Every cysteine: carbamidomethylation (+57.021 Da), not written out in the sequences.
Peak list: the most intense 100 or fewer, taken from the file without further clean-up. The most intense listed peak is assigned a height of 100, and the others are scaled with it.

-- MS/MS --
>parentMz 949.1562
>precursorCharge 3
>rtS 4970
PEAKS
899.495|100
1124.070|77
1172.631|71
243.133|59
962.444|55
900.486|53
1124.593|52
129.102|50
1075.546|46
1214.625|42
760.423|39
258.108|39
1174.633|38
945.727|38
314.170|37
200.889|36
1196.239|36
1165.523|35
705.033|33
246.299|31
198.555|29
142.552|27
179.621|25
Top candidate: LEAEGVPEVSEKYEISSVPTFLFFK
Assignment confidence: probable
Mods: none | Error: -0.2 ppm | Share of listed intensity explained: 46% | Cleavages seen: 6 of 24 | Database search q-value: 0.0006 | Protein match: Glutaredoxin-3 (GLRX3, O76003) | Residues: 68-92 | Organism: Homo sapiens | Residues whose order the peaks leave open: L1-E2, E4-V6, E8-I15, S16-V18, P19-K25
Fragment ions: y1-H2O = 129.102; b2 = 243.133; int AEG = 258.108; b3 = 314.170; y7 = 899.495; y18²⁺ = 1075.546; y19²⁺ = 1124.070; y10 = 1172.631

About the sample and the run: The sample analysed here came from Homo sapiens. Recorded for this sample: material: cultured cells; health: non-small cell lung cancer; strain: VMRC-LCD; extract: tryptic peptides, SCX-StageTip fractionated. Peptides were generated by digestion with trypsin. MS instrument: Orbitrap Fusion Lumos.